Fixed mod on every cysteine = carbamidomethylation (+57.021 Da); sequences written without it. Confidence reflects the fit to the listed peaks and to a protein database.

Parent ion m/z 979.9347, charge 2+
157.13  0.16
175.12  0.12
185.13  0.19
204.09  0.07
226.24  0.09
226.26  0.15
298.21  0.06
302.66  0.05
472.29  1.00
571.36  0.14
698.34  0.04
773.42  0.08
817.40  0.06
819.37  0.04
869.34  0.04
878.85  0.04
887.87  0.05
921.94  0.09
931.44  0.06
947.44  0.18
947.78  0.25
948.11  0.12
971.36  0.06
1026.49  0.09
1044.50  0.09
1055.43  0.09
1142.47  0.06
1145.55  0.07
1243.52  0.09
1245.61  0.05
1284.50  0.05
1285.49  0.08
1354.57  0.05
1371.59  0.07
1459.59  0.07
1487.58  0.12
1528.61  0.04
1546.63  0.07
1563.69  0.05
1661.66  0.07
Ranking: {"AILDSSETSS(+79.97)DSDVPSLR": 0.80, "AILDSSETS(+79.97)SDSDVPSLR": 0.10}
Localization is not certain.
Marked peaks (top candidate):
  157.13 a2
  175.12 y1
  185.13 b2
  298.21 b3
  472.29 y4
  571.36 y5
  698.34 b7-H2O
  773.42 y7
  817.40 b8
  887.87 y16^2
  1044.50 y10-H3PO4
  1055.43 y9
  1142.47 y10
  1145.55 y11-H3PO4
  1243.52 y11
  1459.59 y13
  1487.58 b14
  1528.61 y14-H2O
  1546.63 y14
  1563.69 y15-H3PO4
  1661.66 y15

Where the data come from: Material from Arabidopsis thaliana was analysed. Experimental condition: strain: Col-0; genotype: wild type; material: root; treatment: abscisic acid (ABA); dose: 50 µM; time: 0 min; extract: phosphopeptide enrichment (HAMMOC). The digestion used trypsin. Tandem mass spectra were obtained on Q Exactive by means of HCD fragmentation.